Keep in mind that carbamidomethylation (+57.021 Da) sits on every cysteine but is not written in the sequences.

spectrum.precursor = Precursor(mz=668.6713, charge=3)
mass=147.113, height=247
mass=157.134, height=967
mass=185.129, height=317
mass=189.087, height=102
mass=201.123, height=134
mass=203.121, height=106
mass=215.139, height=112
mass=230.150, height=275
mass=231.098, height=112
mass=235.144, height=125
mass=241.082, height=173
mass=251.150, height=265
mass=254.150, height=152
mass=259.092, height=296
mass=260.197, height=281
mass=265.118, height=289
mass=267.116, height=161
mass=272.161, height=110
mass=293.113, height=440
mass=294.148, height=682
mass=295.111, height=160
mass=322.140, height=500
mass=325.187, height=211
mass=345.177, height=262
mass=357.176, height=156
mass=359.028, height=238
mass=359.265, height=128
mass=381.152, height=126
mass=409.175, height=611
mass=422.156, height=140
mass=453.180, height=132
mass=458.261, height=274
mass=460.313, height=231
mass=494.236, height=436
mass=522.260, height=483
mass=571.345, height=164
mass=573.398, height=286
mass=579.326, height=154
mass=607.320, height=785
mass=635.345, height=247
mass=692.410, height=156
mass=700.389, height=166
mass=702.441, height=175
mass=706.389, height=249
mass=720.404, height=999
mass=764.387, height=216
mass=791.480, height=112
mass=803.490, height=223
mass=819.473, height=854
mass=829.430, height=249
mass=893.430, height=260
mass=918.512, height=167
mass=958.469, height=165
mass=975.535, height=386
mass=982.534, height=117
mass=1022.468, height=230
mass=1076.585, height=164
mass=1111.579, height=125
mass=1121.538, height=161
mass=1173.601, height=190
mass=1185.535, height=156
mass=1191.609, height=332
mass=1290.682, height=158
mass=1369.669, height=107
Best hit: LHNELLVYEEEILDM(ox)K
Reliability: 0.99
PTMs: oxidation on M15 | Theoretical neutral mass: 2002.9921 Da | Precursor mass error: -0.0 ppm | Share of listed intensity explained: 55% | From protein: dCTP deaminase, dUMP-forming (dcd, L7VGK5)
Fragment assignments: 147.113 = y1; 230.150 = y2-64; 251.150 = b2; 294.148 = y2; 345.177 = y3-64; 357.176 = internal NEL; 381.152 = internal HNE; 409.175 = y3; 422.156 = internal YEE; 458.261 = y4-64; 494.236 = b4; 522.260 = y4; 571.345 = y5-64; 579.326 = a5; 607.320 = b5; 635.345 = y5; 692.410 = a6; 700.389 = y6-64; 720.404 = b6; 764.387 = y6; 791.480 = a7; 819.473 = b7; 829.430 = y7-64; 893.430 = y7; 958.469 = y8-64; 982.534 = b8; 1022.468 = y8; 1111.579 = b9; 1121.538 = y9-64; 1185.535 = y9; 1369.669 = b11

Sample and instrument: Recorded for this sample: organism: SEM1b microbial consortium (Ruminiclostridium thermocellum, Coprothermobacter proteolyticus, Methanothermobacter thermautotrophicus and others); material: cells from culture; medium: spruce cellulose medium; time: 13 h. Enzymatic digestion was performed using trypsin. Spectra from Q Exactive, fragmentation method HCD.